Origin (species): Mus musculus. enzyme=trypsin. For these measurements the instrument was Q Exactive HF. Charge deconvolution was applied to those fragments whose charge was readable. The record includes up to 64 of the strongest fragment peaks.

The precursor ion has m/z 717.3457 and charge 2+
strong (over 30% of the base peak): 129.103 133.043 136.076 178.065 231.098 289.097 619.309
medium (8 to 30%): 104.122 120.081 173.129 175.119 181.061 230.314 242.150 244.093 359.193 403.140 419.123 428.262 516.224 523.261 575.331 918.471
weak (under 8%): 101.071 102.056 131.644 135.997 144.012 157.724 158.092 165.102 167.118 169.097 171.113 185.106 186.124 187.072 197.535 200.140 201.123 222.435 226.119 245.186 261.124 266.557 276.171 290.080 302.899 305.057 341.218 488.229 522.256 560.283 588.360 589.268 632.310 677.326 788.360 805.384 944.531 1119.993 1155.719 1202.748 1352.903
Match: C(cam)QNILQGNFKPD [99%]
Mods: carbamidomethylation on C1 | Explained intensity: 38% | Species: Mus musculus | Termini: one end was not made by the enzyme
Identified fragments: 231.098 [y(2)], 359.193 [y(3)], 677.326 [y(6)], 805.384 [y(7)], 918.471 [y(8)], 289.097 [b(2)], 403.140 [b(3)], 516.224 [b(4)], 788.360 [y(7)-NH3], 133.043 [a(1)], 488.229 [a(4)], 341.218 [int(NIL)], 101.071 [imm(Q)], 120.081 [imm(F)]